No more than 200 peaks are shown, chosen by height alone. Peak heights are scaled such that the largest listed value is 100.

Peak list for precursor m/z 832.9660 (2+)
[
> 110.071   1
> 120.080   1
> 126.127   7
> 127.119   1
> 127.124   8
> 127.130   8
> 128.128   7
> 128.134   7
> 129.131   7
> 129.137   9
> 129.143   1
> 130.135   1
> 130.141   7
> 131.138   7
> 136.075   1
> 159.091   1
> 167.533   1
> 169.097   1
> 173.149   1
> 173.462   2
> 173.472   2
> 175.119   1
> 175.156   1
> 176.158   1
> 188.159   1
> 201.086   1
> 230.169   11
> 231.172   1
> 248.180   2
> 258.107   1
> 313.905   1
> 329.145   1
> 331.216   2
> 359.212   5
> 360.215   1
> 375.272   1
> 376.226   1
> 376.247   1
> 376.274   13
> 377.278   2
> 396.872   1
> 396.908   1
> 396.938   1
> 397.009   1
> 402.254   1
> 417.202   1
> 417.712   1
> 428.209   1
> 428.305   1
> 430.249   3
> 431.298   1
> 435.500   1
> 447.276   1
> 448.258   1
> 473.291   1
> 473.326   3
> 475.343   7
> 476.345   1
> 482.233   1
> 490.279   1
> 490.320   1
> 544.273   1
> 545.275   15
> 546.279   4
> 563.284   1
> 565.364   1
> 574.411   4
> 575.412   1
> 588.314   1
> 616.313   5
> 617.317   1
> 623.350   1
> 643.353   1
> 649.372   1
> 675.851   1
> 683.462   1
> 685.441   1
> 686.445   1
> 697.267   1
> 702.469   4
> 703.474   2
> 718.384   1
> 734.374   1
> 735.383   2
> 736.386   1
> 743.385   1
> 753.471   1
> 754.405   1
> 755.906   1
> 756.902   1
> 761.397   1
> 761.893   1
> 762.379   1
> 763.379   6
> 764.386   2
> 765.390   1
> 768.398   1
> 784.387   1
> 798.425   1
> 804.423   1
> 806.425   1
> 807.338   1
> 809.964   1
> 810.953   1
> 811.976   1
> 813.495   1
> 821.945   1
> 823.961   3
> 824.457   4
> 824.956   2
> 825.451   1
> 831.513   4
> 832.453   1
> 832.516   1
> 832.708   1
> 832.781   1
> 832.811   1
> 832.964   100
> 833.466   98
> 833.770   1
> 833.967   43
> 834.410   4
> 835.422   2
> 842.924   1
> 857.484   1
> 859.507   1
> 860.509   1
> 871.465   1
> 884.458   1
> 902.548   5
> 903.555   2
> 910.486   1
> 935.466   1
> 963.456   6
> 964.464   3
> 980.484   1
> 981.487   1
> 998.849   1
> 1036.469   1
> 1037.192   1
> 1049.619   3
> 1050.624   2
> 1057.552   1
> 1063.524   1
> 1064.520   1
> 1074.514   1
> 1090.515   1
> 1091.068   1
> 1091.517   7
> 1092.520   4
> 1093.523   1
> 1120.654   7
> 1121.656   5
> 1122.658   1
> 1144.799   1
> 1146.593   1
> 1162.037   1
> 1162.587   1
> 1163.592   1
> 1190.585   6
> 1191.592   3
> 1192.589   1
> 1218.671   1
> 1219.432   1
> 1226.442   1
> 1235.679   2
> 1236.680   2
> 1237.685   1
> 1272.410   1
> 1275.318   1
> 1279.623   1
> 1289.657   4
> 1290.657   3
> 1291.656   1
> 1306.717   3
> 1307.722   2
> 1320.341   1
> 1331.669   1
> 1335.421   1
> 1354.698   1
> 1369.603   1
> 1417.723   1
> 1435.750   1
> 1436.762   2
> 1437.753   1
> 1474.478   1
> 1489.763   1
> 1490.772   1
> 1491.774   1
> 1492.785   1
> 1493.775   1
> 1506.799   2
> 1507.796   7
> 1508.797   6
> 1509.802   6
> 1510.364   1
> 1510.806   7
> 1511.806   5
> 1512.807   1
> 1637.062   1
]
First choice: [TMT6plex]-EADAFAEQVVK[TMT6plex]
Confidence: 99%
Formula: C69[13C]8H123N15[15N]2O23; Mass error: -0.7 ppm; Cleavages seen: 9 of 10; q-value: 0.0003; Source protein: Sorting nexin-4 (CTHT_0073420, G0SHU6); Residues: 423-433; Protein's organism: Chaetomium thermophilum; Stretches of unproven order: A6-E7
Marked peaks:
* 832.964 = precursor^2+
* 833.466 = precursor^2+ isotope
* 833.967 = precursor^2+ 2nd isotope
* 545.275 = b3
* 376.274 = y1
* 230.169 = intact tag
* 129.137 = reporter ion
* 127.130 = reporter ion
* 127.124 = reporter ion
* 131.138 = reporter ion
* 128.128 = reporter ion
* 1120.654 = y8
* 130.141 = reporter ion
* 129.131 = reporter ion
* 128.134 = reporter ion
* 126.127 = reporter ion
* 1091.517 = b8
* 475.343 = y2
* 763.379 = b5
* 1190.585 = b9
* 963.456 = b7
* 1121.656 = y8 isotope
* 902.548 = y6
* 616.313 = b4
* 359.212 = b1
* 824.457 = precursor-17^2+
* 702.469 = y4
* 1092.520 = b8 isotope
* 574.411 = y3
* 546.279 = b3 isotope
* 1289.657 = b10
* 1191.592 = b9 isotope
* 1049.619 = y7
* 964.464 = b7 isotope
* 430.249 = b2
* 823.961 = precursor-18^2+
* 1290.657 = b10 isotope
* 1306.717 = y10
* 824.956 = precursor-17^2+ isotope
* 1307.722 = y10 isotope
* 1235.679 = y9
* 331.216 = a1
* 764.386 = b5 isotope
* 703.474 = y4 isotope
* 735.383 = a5
* 1050.624 = y7 isotope
* 903.555 = y6 isotope
* 1236.680 = y9 isotope
* 377.278 = y1 isotope
* 476.345 = y2 isotope
* 617.317 = b4 isotope
* 1122.658 = y8 2nd isotope
* 575.412 = y3 isotope
* 1093.523 = b8 2nd isotope
* 1291.656 = b10 2nd isotope
* 231.172 = intact tag isotope
* 402.254 = a2
* 360.215 = b1 isotope
* 1192.589 = b9 2nd isotope
* 825.451 = precursor-17^2+ 2nd isotope
* 1064.520 = a8 isotope
* 685.441 = y4-17
* 935.466 = a7
* 1162.587 = a9
* 1063.524 = a8
* 120.080 = imm. F
* 1237.685 = y9 2nd isotope
* 736.386 = a5 isotope
* 1163.592 = a9 isotope
* 329.145 = int AEQ
* 588.314 = a4
* 130.135 = reporter ion
* 765.390 = b5 2nd isotope
* 813.495 = y5-18
* 201.086 = int AE
* 127.119 = reporter ion
* 686.445 = y4-17 isotope
* 258.107 = int EQ
* 428.209 = int AEQV
* 129.143 = reporter ion

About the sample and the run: Biological source: Thermochaetoides thermophila. Digestion protease: trypsin. Acquisition: HCD on Q Exactive Plus.